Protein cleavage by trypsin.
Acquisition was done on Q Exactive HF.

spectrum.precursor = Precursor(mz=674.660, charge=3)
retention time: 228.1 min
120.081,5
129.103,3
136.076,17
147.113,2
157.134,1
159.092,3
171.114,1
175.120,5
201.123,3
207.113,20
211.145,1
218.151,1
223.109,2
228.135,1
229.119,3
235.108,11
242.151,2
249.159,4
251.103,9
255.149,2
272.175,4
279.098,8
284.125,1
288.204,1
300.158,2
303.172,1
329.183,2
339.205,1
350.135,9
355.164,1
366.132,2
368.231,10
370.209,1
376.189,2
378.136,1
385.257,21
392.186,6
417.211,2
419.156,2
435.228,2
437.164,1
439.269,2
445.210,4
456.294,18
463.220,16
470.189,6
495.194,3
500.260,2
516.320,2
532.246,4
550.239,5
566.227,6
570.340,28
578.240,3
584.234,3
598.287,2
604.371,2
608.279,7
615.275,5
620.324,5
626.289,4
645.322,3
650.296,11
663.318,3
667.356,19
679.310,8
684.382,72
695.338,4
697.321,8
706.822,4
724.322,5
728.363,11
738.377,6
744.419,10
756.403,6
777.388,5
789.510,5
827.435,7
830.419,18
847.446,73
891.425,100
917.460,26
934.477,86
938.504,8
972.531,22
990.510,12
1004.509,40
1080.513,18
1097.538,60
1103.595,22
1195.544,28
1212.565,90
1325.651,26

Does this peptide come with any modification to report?
No modification to report.

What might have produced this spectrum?
SFIDYAIDYSYNNAPLR
Match confidence: confident, 99%

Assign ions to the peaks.
* 1212.565 = y10
* 934.477 = y8
* 847.446 = y7
* 684.382 = y6
* 1097.538 = y9
* 1195.544 = y10-17
* 570.340 = y5
* 1325.651 = y11
* 385.257 = y3
* 207.113 = a2
* 667.356 = y6-17
* 456.294 = y4
* 830.419 = y7-17
* 1080.513 = y9-17
* 136.076 = Y immonium
* 463.220 = b4
* 235.108 = b2
* 368.231 = y3-17
* 251.103 = int YS
* 350.135 = int DYA
* 679.310 = b6-18
* 279.098 = int DY
* 697.321 = b6
* 608.279 = b5-18
* 120.081 = F immonium
* 175.120 = y1
* 445.210 = b4-18
* 626.289 = b5
* 229.119 = int ID
* 201.123 = int ID-28
* 376.189 = int FID
* 300.158 = int AID
* 223.109 = int YS-28
* 439.269 = y4-17
* 598.287 = a5
* 435.228 = a4
* 366.132 = int DYS
* 288.204 = y2
* 211.145 = int PL

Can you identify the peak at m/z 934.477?
At m/z 934.477: y8, corresponding to the last 8 residues (SYNNAPLR), charge 1+.

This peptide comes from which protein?
Enoyl-acyl carrier reductase (BN1205_000410, A0A0F7VDP1, Toxoplasma gondii), residues 344 to 360.